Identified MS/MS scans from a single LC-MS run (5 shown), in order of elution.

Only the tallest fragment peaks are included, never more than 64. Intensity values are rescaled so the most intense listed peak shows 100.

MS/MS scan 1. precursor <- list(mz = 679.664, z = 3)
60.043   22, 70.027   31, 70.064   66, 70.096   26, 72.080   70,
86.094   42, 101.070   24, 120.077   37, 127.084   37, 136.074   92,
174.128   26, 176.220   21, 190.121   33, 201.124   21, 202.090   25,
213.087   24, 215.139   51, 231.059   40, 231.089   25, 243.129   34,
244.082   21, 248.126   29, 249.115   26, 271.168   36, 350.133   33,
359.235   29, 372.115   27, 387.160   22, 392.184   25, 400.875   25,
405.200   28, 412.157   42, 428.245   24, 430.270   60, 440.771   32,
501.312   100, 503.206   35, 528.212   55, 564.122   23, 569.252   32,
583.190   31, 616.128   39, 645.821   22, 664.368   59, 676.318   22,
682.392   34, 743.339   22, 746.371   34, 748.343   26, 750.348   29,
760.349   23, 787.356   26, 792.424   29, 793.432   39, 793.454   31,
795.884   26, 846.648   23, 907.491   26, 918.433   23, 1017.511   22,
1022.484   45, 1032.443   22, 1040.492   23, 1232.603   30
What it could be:
- VENLYEGPLDDQYAAAIR (confidence 0.99)
Chemical formula: C90H137N23O31
Bond coverage: 8 of 17
Fragment annotation: y3 359.24, y4 430.27, y5 501.31, y6 664.37, y7 792.42, y9 1022.48, y11 1232.60, b6 748.34, y2-17 271.17, b7-18 787.36, a2 201.12, int(YEG) 350.13, int(PLDDQ) 569.25, imm. P 70.06, imm. V 72.08, imm. L/I 86.09, imm. Q 101.07, imm. Y 136.07

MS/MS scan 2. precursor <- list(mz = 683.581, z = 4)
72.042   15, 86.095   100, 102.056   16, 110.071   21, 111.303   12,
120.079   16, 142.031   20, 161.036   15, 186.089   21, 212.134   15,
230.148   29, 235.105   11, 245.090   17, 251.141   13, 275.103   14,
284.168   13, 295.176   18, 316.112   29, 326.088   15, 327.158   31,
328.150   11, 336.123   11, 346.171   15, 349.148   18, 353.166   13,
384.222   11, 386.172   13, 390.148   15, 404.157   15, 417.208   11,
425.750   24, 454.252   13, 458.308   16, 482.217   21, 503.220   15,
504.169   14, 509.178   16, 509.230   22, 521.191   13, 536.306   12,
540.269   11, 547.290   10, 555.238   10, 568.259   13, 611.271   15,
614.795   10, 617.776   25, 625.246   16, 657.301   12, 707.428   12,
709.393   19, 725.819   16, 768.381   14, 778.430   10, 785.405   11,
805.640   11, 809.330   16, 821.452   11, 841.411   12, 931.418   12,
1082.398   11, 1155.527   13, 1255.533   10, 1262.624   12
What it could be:
- NAYC[Carbamidomethyl]LLNFGDSITTDHISPAGSIHK (confidence 0.90)
Chemical formula: C119H183N33O39S
Bond coverage: 7 of 24
Fragment annotation: y2 284.17, y7 709.39, y12 1262.62, b2 186.09, b3 349.15, b4 509.18, b11 1255.53, imm. L/I 86.10, imm. H 110.07, imm. F 120.08

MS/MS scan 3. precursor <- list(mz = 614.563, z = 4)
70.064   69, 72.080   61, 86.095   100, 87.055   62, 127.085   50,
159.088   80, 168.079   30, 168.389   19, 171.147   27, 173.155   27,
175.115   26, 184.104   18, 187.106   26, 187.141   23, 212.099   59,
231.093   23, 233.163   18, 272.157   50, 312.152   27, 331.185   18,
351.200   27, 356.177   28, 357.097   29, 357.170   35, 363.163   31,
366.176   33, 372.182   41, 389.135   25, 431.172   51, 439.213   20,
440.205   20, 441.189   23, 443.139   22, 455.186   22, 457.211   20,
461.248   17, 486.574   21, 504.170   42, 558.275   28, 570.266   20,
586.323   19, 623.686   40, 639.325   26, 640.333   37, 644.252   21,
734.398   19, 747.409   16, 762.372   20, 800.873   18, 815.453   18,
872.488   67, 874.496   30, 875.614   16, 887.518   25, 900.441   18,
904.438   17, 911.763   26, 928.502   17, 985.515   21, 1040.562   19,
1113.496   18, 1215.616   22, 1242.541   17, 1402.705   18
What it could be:
- ETVVEVPNVSWDDIGGLENVKR (confidence 0.90)
Chemical formula: C107H171N29O37
Bond coverage: 6 of 21
Fragment annotation: y1 175.12, y7 815.45, y8 872.49, y11 1215.62, b2 231.09, b5 558.28, b3-18 312.15, b6-18 639.33, int(LEN) 357.17, int(SWD) 389.14, int(EVPN) 440.21, int(SWDD) 504.17, imm. P 70.06, imm. V 72.08, imm. L/I 86.10, imm. N 87.06, imm. W 159.09

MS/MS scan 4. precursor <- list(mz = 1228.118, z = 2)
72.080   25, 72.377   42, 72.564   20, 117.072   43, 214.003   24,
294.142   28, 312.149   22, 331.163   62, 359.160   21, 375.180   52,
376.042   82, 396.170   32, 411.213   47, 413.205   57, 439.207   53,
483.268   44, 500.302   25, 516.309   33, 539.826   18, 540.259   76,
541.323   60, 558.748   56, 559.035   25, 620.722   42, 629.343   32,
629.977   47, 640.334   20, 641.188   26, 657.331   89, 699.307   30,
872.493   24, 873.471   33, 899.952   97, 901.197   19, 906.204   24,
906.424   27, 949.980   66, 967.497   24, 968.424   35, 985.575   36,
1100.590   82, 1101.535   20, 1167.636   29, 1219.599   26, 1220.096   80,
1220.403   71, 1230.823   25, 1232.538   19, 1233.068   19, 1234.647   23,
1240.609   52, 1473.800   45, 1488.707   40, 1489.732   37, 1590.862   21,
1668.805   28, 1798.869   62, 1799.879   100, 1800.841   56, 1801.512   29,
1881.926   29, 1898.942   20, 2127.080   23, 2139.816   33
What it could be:
- ETVVEVPNVSWDDIGGLENVKR (confidence 0.90)
Chemical formula: C107H171N29O37
Bond coverage: 7 of 21
Fragment annotation: y4 516.31, y8 872.49, y9 985.58, y10 1100.59, y13 1488.71, y16 1798.87, y16(2+) 899.95, b6 657.33, b9 967.50, b11 1240.61, b3-18 312.15, b4-18 411.21, b5-18 540.26, a6 629.34, precursor-17(2+) 1219.60, int(PNVSWD) 699.31, imm. V 72.08, y13 M+1 1489.73, y16 M+1 1799.88

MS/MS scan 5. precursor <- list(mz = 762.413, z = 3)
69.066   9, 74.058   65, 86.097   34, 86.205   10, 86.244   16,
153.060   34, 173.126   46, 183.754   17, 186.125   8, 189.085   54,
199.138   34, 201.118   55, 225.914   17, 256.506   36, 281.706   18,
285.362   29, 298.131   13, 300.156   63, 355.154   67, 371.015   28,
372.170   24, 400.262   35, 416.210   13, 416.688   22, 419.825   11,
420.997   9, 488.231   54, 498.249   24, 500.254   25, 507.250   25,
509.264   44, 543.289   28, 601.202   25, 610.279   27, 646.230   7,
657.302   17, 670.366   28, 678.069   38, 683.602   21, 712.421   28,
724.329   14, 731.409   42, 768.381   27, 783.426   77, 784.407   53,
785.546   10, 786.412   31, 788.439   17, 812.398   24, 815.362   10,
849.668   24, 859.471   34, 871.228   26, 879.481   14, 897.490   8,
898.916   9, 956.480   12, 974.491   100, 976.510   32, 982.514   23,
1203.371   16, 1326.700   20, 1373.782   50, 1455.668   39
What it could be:
- KLEELGNLITSLDAGDSIVVAK (confidence 0.90)
Chemical formula: C100H173N25O35
Bond coverage: 9 of 21
Fragment annotation: y1(2+) 74.06, y7 731.41, y8 788.44, y9 859.47, y10 974.49, b4 500.25, b6 670.37, b7 784.41, b8 897.49, y2-17 201.12, y10-18 956.48, b8-18 879.48, b19-17(2+) 976.51, int(LEE) 372.17, imm. L/I 86.10

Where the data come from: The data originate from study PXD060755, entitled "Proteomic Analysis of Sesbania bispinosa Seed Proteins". Recorded for this sample: organism: Sesbania bispinosa; material: seed; extract: Tris-HCl buffer extract, ammonium sulfate precipitated, SDS-PAGE in-gel tryptic digest. The protease used was trypsin. MS instrument: 6540 Q-TOF LC/MS.